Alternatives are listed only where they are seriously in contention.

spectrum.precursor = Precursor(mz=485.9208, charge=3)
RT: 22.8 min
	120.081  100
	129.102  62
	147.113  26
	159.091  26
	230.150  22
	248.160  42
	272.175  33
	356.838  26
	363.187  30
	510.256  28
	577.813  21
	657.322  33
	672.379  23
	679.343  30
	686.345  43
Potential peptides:
1) VSDKGQALFFDTK (70%)
2) VSDKGQAIFFDTK (25%)
Precursor neutral mass: 1454.741 Da
What each peak is (first sequence):
	120.081  100 "immonium F"
	129.102  62 "y1-18"
	147.113  26 "y1"
	159.091  26 "none"
	230.150  22 "y2-18"
	248.160  42 "y2"
	272.175  33 "none"
	356.838  26 "none"
	363.187  30 "y3"
	510.256  28 "y4"
	577.813  21 "y10^2"
	657.322  33 "y5"
	672.379  23 "none"
	679.343  30 "none"
	686.345  43 "b7"

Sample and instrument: Sample details: material: biological traces on historical clothing; extract: SDS-PAGE single band, trypsin digest. Digestion protease: trypsin. For these measurements the instrument was Orbitrap Astral.